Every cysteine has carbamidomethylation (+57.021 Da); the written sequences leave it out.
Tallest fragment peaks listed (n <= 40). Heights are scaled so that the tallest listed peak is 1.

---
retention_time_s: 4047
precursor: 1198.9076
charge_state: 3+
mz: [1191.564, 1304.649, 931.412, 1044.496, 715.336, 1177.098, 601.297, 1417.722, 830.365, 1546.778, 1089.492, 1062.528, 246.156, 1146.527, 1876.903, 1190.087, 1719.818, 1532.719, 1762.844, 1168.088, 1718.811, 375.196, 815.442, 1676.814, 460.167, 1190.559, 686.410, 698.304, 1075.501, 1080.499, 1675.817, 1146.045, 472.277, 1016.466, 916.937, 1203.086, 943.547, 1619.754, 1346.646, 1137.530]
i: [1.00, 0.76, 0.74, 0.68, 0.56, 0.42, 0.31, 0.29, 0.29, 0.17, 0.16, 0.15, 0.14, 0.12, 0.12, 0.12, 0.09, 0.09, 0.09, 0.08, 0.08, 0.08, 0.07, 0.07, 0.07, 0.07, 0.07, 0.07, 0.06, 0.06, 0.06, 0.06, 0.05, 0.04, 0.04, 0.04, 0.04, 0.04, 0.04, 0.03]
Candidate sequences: {"TIKTEIEKNCEADSVNSEEILFLTDNPEEAR": 0.99}
Formula: C151H244N40O59S | Matched intensity: 82% | Backbone bonds with an ion: 20 of 30 | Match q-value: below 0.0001 | Observed mass: 3593.701 Da
Peak identities: 246.156 = y2, 375.196 = y3, 601.297 = y5, 715.336 = y6, 830.365 = y7, 931.412 = y8, 1044.496 = y9, 1191.564 = y10, 1304.649 = y11, 1546.778 = y13, 1675.817 = y14, 1762.844 = y15, 1876.903 = y16, 686.410 = b6, 815.442 = b7, 943.547 = b8, 472.277 = b8++, 1346.646 = b11, 1532.719 = b13, 1619.754 = b14, 1718.811 = b15, 916.937 = b16++, 1089.492 = b19++, 1146.045 = b20++, 698.304 = y6-NH3, 1016.466 = b18-NH3++, 1080.499 = b19-H2O++, 1137.530 = b20-NH3++, 460.167 = internal-NSEE, 1676.814 = y14 M+1, 1719.818 = b15 M+1

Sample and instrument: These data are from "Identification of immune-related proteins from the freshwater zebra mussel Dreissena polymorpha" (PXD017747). The sample derives from Dreissena polymorpha. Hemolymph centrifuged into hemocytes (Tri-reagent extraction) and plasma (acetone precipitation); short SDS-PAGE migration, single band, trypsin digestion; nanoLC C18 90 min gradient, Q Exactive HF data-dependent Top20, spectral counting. enzyme=trypsin. The mass spectrometer used for acquisition was Q Exactive HF.